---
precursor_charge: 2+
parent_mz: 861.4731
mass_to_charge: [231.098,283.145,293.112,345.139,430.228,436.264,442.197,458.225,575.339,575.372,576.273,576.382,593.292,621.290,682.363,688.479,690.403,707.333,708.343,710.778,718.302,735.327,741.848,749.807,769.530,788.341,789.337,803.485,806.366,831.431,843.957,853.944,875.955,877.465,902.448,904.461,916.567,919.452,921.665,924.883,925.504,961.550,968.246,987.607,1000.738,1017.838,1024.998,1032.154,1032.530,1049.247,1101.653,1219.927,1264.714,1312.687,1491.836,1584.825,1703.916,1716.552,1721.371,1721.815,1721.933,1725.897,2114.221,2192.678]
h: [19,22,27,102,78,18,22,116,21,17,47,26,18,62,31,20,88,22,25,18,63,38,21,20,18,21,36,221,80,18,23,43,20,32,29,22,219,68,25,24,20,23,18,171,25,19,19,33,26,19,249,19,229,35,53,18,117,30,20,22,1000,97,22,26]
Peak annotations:
m/z 231.10: b2
m/z 345.14: b3
m/z 430.23: a4
m/z 458.23: b4
m/z 575.37: y4
m/z 593.29: a5
m/z 621.29: b5
m/z 690.40: y5
m/z 707.33: a6
m/z 718.30: b6-NH3
m/z 735.33: b6
m/z 789.34: b7-NH3
m/z 803.49: y6
m/z 806.37: b7
m/z 916.57: y7
m/z 919.45: b8
m/z 987.61: y8
m/z 1032.53: b9
m/z 1101.65: y9
m/z 1264.71: y10
m/z 1491.84: y12
m/z 1721.93: precursor
Candidate: TENIYNAIIDK[+86.0368]TLK (65%) or TENIYNAIIDKTLK[+86.0368] (25%)
The peaks do not settle the modification site.
Protein match: Long-chain fatty acid transport protein 2 (Slc27a2, O35488); Location: 606-619; Organism: Mus musculus; Measured neutral mass: 1720.932 Da

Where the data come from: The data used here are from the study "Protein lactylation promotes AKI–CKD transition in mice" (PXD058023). Organism of origin: Mus musculus. The digesting enzyme was trypsin. MS used: timsTOF Pro. Peaks come from MaxQuant's processed lists, in which most multiply charged fragments are given as 1+.